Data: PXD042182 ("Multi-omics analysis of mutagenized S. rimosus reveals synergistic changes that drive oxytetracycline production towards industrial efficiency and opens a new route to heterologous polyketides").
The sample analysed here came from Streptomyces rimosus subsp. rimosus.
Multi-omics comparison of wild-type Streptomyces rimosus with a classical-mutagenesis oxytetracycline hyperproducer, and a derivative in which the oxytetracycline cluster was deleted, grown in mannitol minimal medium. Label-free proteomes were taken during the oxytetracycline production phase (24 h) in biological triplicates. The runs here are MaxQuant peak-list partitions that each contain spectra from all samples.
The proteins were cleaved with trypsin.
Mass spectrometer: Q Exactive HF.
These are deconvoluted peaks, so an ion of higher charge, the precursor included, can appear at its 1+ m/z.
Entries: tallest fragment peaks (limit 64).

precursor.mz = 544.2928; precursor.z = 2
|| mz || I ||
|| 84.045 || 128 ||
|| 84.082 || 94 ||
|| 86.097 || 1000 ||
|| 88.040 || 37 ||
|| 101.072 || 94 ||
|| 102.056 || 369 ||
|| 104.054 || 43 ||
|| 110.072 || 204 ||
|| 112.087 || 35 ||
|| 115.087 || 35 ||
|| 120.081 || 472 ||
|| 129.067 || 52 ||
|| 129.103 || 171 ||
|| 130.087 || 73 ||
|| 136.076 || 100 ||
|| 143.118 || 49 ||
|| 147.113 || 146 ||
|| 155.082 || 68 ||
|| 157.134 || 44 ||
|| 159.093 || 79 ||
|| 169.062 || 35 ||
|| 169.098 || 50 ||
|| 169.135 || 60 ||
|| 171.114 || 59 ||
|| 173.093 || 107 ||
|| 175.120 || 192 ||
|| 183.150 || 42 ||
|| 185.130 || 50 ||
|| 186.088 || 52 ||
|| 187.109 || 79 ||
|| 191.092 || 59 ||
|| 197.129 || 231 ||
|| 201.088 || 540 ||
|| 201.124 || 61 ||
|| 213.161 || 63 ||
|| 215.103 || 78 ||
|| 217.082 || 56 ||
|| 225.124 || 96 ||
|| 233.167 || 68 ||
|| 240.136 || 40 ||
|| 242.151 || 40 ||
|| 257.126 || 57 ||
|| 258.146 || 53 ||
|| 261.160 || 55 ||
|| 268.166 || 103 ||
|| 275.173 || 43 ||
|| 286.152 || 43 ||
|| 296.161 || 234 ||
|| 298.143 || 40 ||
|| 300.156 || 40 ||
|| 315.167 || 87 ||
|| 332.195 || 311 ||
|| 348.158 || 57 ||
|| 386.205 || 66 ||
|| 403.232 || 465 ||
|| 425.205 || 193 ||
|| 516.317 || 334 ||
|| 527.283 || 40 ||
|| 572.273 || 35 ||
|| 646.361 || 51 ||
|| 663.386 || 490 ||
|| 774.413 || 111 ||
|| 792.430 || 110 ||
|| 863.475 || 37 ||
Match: [Gln->pyro-Glu]-QLAEFLAGQK - 0.99
Mods: cyclisation to pyroglutamate on the N-terminus
Monoisotopic mass: 1086.5710 Da
Explained intensity: 80%
Taxon: Streptomyces rimosus
Observed mass: 1086.571 Da
Order not fixed by the main ion series: Q1-L2
Ions assigned:
147.113	y1
275.173	y2
332.195	y3
403.232	y4
516.317	y5
663.386	y6
792.430	y7
863.475	y8
225.124	b2
296.161	b3
425.205	b4
572.273	b5
129.103	y1-18
130.087	y1-17
258.146	y2-17
315.167	y3-17
386.205	y4-17
646.361	y6-17
774.413	y7-18
84.045	a1
197.129	a2
268.166	a3
129.067	internal AG
157.134	internal LA-28
173.093	internal AE-28
185.130	internal LA
186.088	internal GQ
201.088	internal AE
233.167	internal FL-28
242.151	internal LAG
257.126	internal AGQ
261.160	internal FL
348.158	internal AEF
84.082	immonium K-17
86.097	immonium L/I
101.072	immonium Q
102.056	immonium E
120.081	immonium F